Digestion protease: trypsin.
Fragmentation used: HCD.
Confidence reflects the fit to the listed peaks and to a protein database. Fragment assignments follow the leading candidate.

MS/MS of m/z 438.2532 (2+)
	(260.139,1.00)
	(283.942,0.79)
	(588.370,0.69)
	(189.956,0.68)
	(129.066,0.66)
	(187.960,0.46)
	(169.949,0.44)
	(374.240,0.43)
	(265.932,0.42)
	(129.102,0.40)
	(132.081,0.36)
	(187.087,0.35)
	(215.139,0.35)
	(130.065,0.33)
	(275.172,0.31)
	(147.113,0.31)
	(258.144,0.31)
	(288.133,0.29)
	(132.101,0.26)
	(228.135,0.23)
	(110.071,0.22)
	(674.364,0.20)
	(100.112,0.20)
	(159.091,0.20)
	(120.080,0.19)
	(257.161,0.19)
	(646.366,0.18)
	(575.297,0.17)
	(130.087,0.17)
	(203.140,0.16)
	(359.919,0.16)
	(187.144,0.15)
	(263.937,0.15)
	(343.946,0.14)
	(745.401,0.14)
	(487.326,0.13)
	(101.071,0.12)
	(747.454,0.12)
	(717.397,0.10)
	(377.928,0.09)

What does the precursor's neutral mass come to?
874.492 Da, obtained as 2 × (m/z − 1.00728).

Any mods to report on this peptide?
No modifications to list.

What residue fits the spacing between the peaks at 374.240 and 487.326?
Subtraction gives 113.086, which matches the residue mass of leucine or isoleucine (L/I) (113.084).

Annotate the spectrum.
y1: 147.113
y2: 275.172
y3: 374.240
y4: 487.326
y5: 588.370
b2: 288.133
y1-18: 129.102
y1-17: 130.087
y2-18: 257.161
y2-17: 258.144
a2: 260.139
imm(Q): 101.071
imm(W): 159.091

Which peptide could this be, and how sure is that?
TWTIVQK (confident)

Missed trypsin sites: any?
None were missed.

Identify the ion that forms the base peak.
m/z 260.139 is due to a2, that is, the first 2 residues (TW), charge 1+, minus CO.